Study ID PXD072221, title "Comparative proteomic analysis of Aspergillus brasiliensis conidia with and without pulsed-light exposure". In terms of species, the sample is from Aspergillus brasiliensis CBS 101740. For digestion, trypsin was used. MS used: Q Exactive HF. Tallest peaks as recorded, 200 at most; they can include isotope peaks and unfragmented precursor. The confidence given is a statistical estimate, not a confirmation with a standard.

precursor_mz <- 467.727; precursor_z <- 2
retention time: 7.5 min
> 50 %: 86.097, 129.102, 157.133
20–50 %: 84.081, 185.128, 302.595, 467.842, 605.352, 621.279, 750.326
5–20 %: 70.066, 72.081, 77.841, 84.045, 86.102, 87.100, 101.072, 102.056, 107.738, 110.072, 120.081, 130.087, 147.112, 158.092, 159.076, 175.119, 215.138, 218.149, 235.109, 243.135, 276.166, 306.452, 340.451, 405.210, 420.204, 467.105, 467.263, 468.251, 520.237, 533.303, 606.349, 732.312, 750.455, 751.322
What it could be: {"ALETDETR": "99%"}
Chemical formula: C37H63N11O17 | Cleavages seen: 6 of 7 | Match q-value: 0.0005 | Protein match: FAD/NAD(P)-binding domain-containing protein (ASPBRDRAFT_56657, A0A1L9UDZ1) | Position in protein: 412-419 | Taxon: Aspergillus brasiliensis | Stretches of unproven order: A1-L2
Annotated peaks: imm(E-H2O) at 84.045, imm(L/I) at 86.097, imm(L/I) 13C at 87.100, imm(E) at 102.056, a2 at 157.133, y1-NH3 at 158.092, y1 at 175.119, b2 at 185.128, internal LE-CO at 215.138, internal LE at 243.135, y2 at 276.166, y3 at 405.210, y4 at 520.237, y5 at 621.279, y6-H2O at 732.312, y6 at 750.326